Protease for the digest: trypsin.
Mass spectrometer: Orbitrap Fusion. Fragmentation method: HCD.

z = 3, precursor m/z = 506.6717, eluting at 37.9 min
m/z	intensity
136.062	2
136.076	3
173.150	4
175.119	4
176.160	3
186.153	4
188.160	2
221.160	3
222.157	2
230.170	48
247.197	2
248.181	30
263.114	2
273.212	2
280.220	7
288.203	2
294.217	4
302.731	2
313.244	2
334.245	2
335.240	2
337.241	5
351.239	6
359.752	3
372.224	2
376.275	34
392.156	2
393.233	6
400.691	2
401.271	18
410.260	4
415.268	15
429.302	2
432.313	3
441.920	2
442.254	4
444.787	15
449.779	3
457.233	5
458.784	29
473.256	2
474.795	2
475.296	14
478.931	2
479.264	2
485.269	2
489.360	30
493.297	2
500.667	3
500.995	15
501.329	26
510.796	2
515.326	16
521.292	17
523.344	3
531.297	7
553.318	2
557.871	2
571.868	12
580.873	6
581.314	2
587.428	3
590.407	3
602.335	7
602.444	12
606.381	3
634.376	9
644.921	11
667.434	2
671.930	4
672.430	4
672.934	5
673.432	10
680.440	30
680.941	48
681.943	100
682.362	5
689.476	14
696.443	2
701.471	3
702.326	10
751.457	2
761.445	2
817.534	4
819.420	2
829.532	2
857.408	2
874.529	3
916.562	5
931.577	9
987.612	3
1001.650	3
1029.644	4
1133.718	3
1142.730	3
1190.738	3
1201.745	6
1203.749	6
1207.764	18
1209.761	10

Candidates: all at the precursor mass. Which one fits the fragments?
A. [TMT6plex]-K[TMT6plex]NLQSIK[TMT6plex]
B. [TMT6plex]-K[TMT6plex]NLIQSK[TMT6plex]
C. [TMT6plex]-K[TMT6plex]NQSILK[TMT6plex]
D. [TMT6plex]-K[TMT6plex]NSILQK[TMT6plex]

Choose C, [TMT6plex]-K[TMT6plex]NQSILK[TMT6plex].

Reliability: 99%
Ions assigned: 376.275 [y1 +K[TMT6plex]], 489.360 [y2 +L], 602.444 [y3 +I], 689.476 [y4 +S], 817.534 [y5 +Q], 931.577 [y6 +N], 587.428 [b1 +[TMT6plex]-K[TMT6plex]], 294.217 [b1++], 701.471 [b2 +N], 351.239 [b2++], 829.532 [b3 +Q], 415.268 [b3++], 916.562 [b4 +S], 458.784 [b4++], 1029.644 [b5 +I], 515.326 [b5++], 1142.730 [b6 +L], 571.868 [b6++], 449.779 [b4-H2O++], 1001.650 [a5], 500.667 [parent-H2O+++], 500.995 [parent-NH3+++], 230.170 [whole tag], 501.329 [parent-NH3+++ iso1]